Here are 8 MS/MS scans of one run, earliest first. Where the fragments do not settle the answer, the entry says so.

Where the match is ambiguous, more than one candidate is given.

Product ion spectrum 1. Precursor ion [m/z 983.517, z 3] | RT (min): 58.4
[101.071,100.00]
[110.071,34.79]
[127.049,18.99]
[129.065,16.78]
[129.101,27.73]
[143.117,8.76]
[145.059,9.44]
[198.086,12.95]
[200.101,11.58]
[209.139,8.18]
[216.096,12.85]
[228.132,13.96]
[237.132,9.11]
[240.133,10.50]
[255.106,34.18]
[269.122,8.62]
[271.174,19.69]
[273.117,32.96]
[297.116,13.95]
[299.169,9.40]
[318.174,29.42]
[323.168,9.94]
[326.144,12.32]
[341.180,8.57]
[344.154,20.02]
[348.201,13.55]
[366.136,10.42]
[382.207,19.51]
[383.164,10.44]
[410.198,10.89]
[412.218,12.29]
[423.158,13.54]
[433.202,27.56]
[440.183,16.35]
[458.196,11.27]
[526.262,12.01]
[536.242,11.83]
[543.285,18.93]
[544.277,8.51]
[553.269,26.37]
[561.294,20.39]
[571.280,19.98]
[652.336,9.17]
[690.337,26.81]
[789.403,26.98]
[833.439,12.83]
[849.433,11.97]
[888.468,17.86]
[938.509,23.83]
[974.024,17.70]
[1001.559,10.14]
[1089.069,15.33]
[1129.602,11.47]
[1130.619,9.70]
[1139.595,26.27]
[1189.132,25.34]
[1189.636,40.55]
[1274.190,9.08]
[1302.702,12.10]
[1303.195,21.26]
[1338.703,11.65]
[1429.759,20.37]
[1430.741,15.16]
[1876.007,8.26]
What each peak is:
| m/z | ion |
|---|---|
| 101.071 | imm(Q) |
| 110.071 | imm(H) |
| 127.049 | b2-18 |
| 129.065 | internal-AG |
| 129.101 | y1-18 |
| 145.059 | b2 |
| 198.086 | internal-SQ-18 |
| 200.101 | internal-QA |
| 209.139 | internal-HV-28 |
| 216.096 | internal-SQ |
| 228.132 | internal-VQ |
| 237.132 | internal-HV |
| 255.106 | b3-18 |
| 273.117 | b3 |
| 299.169 | internal-AGGI |
| 318.174 | y3 |
| 326.144 | b4-18 |
| 344.154 | b4 |
| 348.201 | internal-PIH |
| 383.164 | b5-18 |
| 433.202 | y4 |
| 440.183 | b6-18 |
| 458.196 | b6 |
| 543.285 | y5-18 |
| 544.277 | y5-17 |
| 553.269 | b7-18 |
| 561.294 | y5 |
| 571.280 | b7 |
| 652.336 | b8-18 |
| 690.337 | y6 |
| 789.403 | y7 |
| 833.439 | y15^2 |
| 888.468 | y8 |
| 938.509 | y17^2 |
| 974.024 | y18^2 |
| 1001.559 | y9 |
| 1089.069 | y20^2 |
| 1129.602 | y10 |
| 1139.595 | y21^2 |
| 1189.132 | y22^2 |
| 1189.636 | y22^2 13C |
| 1274.190 | y24^2 |
| 1302.702 | y25^2 |
| 1303.195 | y25^2 13C |
| 1429.759 | y13 |
| 1876.007 | y17 |
Peptide call: GSQAGGIVTTEAPIHVSNVQLVVEKDGNK isolated at M+1, probability 0.99

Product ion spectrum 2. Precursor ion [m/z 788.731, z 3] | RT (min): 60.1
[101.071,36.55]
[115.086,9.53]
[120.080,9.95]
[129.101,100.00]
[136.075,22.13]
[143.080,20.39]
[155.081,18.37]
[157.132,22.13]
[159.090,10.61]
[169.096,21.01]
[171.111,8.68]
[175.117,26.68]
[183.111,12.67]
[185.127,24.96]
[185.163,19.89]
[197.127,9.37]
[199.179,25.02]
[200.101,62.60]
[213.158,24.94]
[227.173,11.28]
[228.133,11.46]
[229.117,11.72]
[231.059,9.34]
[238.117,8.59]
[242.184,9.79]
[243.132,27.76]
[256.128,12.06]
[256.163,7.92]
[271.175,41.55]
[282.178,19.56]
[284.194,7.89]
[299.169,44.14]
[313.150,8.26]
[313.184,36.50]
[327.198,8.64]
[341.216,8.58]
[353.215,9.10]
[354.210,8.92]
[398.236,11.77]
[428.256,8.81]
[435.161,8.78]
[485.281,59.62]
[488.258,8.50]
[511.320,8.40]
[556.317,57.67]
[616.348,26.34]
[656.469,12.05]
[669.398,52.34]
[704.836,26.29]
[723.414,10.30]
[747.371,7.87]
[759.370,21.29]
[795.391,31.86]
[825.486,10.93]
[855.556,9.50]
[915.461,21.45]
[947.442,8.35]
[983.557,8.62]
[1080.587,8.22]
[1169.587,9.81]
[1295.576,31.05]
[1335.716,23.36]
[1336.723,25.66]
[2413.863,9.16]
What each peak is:
| m/z | ion |
|---|---|
| 101.071 | imm(Q) |
| 136.075 | imm(Y) |
| 157.132 | a2 |
| 175.117 | y1 |
| 185.127 | b2 |
| 313.184 | b3 |
| 488.258 | y5 |
| 616.348 | y6 |
| 704.836 | y13^2 |
| 947.442 | y9 |
| 1295.576 | y12 |
Peptide call: IAQLLDDSVIGYQDTDKGNAAR isolated at M+1, probability 0.90

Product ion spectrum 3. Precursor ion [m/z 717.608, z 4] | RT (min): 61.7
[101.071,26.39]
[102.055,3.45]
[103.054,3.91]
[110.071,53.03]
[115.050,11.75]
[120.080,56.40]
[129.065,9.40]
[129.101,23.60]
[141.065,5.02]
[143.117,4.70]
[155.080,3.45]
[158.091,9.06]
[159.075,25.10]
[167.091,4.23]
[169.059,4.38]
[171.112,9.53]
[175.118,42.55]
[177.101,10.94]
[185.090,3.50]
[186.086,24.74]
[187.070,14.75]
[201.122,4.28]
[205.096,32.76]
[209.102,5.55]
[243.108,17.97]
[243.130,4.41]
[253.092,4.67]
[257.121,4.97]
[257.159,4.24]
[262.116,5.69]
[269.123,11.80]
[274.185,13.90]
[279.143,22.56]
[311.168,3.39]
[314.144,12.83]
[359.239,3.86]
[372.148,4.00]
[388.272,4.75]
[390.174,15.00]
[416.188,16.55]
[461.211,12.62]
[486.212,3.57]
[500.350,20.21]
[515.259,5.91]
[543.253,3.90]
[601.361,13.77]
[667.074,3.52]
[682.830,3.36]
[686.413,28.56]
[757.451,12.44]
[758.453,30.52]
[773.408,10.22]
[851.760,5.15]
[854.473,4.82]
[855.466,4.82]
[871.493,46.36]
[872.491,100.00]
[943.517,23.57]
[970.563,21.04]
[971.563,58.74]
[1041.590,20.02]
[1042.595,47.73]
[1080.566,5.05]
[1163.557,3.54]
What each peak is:
| m/z | ion |
|---|---|
| 101.071 | imm(Q) |
| 102.055 | imm(E) |
| 110.071 | imm(H) |
| 158.091 | y1-17 |
| 159.075 | a2 |
| 169.059 | b2-18 |
| 175.118 | y1 |
| 187.070 | b2 |
| 359.239 | y3 |
| 601.361 | y5 |
| 682.830 | b12^2 |
| 773.408 | y7 |
| 854.473 | y8-18 |
| 855.466 | y8-17 |
| 872.491 | y8 |
| 943.517 | y9 |
| 1080.566 | y10 |
Peptide call: DAQTAVDHLREQVDAHHAVGDLEALR isolated at M+1, probability 0.90

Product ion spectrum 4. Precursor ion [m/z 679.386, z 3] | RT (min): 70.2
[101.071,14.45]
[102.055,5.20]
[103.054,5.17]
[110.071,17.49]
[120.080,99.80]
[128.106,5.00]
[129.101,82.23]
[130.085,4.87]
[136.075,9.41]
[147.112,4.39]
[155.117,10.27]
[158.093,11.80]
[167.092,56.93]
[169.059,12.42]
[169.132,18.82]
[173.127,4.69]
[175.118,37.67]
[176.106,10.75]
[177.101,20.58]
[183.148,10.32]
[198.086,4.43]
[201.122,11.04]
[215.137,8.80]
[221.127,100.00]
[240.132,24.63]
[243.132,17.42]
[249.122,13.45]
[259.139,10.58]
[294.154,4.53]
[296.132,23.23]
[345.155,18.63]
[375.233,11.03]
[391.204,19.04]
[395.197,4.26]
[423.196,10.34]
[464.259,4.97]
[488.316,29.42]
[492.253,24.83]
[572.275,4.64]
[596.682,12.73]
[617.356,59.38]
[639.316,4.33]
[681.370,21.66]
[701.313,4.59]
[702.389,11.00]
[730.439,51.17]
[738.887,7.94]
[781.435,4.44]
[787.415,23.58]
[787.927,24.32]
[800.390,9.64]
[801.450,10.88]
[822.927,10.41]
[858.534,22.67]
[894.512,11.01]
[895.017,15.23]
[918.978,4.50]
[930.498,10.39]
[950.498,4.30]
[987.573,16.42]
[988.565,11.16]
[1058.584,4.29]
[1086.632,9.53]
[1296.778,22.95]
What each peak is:
| m/z | ion |
|---|---|
| 102.055 | imm(E) |
| 110.071 | imm(H) |
| 120.080 | imm(F) |
| 158.093 | y1-17 |
| 173.127 | internal-VT-28 |
| 175.118 | y1 |
| 201.122 | internal-VT |
| 215.137 | internal-IE-28 |
| 221.127 | a2 |
| 243.132 | internal-IE |
| 249.122 | b2 |
| 259.139 | y2-17 |
| 294.154 | internal-VH[Carbamidomethyl] |
| 296.132 | internal-H[Carbamidomethyl]T |
| 375.233 | y3 |
| 391.204 | internal-PVH[Carbamidomethyl] |
| 395.197 | internal-VH[Carbamidomethyl]T |
| 488.316 | y4 |
| 492.253 | internal-PVH[Carbamidomethyl]T |
| 596.682 | y15^3 |
| 617.356 | y5 |
| 639.316 | b5 |
| 702.389 | internal-PVH[Carbamidomethyl]TPI |
| 730.439 | y6 |
| 858.534 | y7 |
| 894.512 | y15^2 |
| 895.017 | y15^2 13C |
| 950.498 | b8 |
| 987.573 | y8 |
| 1086.632 | y9 |
| 1296.778 | y11 |
Peptide call: TFPVH[Carbamidomethyl]TPIVEKIELVTR, probability 0.70; another sequence or form, probability 0.30

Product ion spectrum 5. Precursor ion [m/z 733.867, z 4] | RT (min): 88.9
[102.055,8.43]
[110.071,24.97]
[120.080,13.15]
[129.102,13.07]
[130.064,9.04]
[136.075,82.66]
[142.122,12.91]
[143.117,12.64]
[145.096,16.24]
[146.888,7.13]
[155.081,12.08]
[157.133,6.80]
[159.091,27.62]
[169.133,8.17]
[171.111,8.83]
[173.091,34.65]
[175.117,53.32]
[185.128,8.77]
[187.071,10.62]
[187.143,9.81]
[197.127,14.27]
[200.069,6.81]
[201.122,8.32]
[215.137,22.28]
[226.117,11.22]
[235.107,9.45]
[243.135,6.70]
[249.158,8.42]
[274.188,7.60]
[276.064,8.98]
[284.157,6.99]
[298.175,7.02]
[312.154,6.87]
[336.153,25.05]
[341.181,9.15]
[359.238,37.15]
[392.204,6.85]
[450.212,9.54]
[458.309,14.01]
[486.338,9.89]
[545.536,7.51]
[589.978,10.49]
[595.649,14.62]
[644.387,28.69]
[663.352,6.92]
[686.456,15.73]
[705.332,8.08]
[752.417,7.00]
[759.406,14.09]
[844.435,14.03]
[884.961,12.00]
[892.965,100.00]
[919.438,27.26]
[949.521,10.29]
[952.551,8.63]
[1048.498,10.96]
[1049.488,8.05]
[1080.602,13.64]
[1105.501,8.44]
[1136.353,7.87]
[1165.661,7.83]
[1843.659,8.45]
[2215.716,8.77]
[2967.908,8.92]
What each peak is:
| m/z | ion |
|---|---|
| 102.055 | imm(E) |
| 120.080 | imm(F) |
| 145.096 | a2 |
| 155.081 | b2-18 |
| 159.091 | imm(W) |
| 173.091 | b2 |
| 175.117 | y1 |
| 226.117 | b3-18 |
| 359.238 | y3 |
| 458.309 | y4 |
| 644.387 | y5 |
| 759.406 | y6 |
| 919.438 | y7 |
| 1048.498 | y8 |
| 1105.501 | y9 |
Peptide call: TAAQ[Deamidated]ATTALVQRPFEGLAGEC[Carbamidomethyl]DWVALR, probability 0.40; TAAQATTALVQ[Deamidated]RPFEGLAGEC[Carbamidomethyl]DWVALR, probability 0.35; TAAQATTALVQRPFEGLAGEC[Carbamidomethyl]DWVALR isolated at M+1, probability 0.15

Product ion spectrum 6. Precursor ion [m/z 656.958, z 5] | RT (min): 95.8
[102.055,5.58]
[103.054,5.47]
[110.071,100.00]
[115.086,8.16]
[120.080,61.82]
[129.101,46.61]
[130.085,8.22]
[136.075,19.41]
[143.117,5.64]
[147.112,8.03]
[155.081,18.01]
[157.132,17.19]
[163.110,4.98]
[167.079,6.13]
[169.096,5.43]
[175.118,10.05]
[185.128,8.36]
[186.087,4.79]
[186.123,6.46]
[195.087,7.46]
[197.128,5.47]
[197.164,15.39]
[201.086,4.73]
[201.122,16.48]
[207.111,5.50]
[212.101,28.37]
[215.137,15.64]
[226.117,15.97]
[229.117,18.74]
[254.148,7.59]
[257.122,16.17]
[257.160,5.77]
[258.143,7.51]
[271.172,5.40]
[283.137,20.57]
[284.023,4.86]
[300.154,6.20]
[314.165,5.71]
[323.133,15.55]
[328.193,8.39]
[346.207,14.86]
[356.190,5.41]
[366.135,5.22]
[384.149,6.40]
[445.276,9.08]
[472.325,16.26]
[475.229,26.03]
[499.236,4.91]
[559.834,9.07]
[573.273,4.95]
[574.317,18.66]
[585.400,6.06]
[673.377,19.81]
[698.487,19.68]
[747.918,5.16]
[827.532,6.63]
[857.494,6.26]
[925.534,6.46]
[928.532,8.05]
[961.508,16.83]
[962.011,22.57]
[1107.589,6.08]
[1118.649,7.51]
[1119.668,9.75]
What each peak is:
| m/z | ion |
|---|---|
| 102.055 | imm(E) |
| 115.086 | a2 |
| 120.080 | imm(F) |
| 129.101 | y1-18 |
| 130.085 | y1-17 |
| 147.112 | y1 |
| 257.122 | b3 |
| 257.160 | y2-18 |
| 258.143 | y2-17 |
| 283.137 | internal-PNA |
| 300.154 | internal-EVA |
| 328.193 | y6-18^2 |
| 346.207 | y3 |
| 356.190 | b4 |
| 445.276 | y4 |
| 574.317 | y5 |
| 673.377 | y6 |
| 857.494 | y8 |
| 928.532 | y9 |
| 961.508 | b18^2 |
| 962.011 | b18^2 13C |
Peptide call: AANVEVDRKILAELAVNDPNAFAALVEVAQK isolated at M+2, probability 0.85; another sequence or form, probability 0.15

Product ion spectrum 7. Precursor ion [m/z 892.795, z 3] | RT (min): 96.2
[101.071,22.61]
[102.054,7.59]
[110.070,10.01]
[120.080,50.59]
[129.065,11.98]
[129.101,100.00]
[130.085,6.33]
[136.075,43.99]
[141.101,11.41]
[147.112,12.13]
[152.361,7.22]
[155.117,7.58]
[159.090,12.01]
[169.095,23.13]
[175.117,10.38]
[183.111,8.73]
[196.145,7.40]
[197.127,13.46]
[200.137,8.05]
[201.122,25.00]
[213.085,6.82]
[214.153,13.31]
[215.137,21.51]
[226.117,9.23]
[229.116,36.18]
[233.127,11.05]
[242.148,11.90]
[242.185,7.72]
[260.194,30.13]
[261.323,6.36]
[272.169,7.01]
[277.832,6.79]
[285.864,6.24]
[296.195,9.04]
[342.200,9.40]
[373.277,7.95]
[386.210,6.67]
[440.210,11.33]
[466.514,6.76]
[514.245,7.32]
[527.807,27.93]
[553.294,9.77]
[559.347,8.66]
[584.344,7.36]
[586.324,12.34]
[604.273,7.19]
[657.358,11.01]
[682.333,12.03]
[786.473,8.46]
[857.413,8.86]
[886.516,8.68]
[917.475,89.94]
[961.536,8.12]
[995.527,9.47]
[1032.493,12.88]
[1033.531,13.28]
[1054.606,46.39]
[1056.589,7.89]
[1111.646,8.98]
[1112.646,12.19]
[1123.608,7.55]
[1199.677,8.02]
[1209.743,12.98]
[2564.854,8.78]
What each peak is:
| m/z | ion |
|---|---|
| 101.071 | imm(Q) |
| 102.054 | a1 |
| 120.080 | imm(F) |
| 136.075 | imm(Y) |
| 175.117 | y1 |
| 215.137 | a2 |
| 272.169 | y2 |
| 386.210 | y3 |
| 553.294 | b10-18^2 |
| 586.324 | y5 |
| 657.358 | y6 |
| 917.475 | y8 |
| 1032.493 | y9 |
| 1123.608 | b10 |
Peptide call: ELAPVRSEIQMIFQDPYASLNPR isolated at M+2, probability 0.90

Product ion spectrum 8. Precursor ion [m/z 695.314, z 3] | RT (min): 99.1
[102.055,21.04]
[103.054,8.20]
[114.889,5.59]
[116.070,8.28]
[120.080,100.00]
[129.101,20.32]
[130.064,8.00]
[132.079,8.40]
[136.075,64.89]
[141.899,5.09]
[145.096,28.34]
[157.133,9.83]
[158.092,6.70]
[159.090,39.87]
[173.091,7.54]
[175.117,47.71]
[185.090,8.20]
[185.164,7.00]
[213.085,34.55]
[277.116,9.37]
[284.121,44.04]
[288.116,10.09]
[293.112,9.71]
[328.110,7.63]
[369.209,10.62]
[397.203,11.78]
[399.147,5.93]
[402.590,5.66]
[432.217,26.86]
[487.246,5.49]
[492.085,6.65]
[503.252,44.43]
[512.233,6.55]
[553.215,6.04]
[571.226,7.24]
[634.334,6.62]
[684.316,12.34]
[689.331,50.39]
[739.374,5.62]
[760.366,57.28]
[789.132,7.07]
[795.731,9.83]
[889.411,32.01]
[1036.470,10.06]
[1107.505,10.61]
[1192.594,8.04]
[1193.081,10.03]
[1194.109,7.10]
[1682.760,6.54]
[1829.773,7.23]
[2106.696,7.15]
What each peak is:
| m/z | ion |
|---|---|
| 102.055 | imm(E) |
| 120.080 | imm(F) |
| 136.075 | imm(Y) |
| 145.096 | a2 |
| 158.092 | y1-17 |
| 159.090 | imm(W) |
| 173.091 | b2 |
| 175.117 | y1 |
| 185.090 | internal-DP-28 |
| 213.085 | internal-DP |
| 277.116 | internal-FE |
| 284.121 | internal-ADP |
| 288.116 | b3 |
| 293.112 | internal-YE |
| 328.110 | internal-DPD |
| 397.203 | internal-PDAL |
| 399.147 | internal-ADPD |
| 432.217 | y3 |
| 503.252 | y4 |
| 553.215 | b6-18 |
| 571.226 | b6 |
| 684.316 | b7 |
| 689.331 | y5 |
| 760.366 | y6 |
| 889.411 | y7 |
| 1036.470 | y8 |
| 1107.505 | y9 |
Peptide call: TADPDALYEAFEAWAQER isolated at M+1, probability 0.99

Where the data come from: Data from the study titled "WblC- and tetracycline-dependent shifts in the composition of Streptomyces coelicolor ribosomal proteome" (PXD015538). The material is from Streptomyces coelicolor A3(2). The study tests whether the antibiotic-responsive transcription factor WblC (WhiB7) changes the protein composition of ribosomes during tetracycline stress in Streptomyces coelicolor. 70S ribosome fractions from untreated wild type, tetracycline-treated wild type and tetracycline-treated ΔwblC cells were compared by label-free quantitative proteomics. Sample conditions: strain: A3(2); material: 70S ribosome fraction; genotype: wblC deletion mutant; treatment: tetracycline; dose: 0.25 µg/ml; time: 2 h. Digest: trypsin. Instrument: Q Exactive, HCD.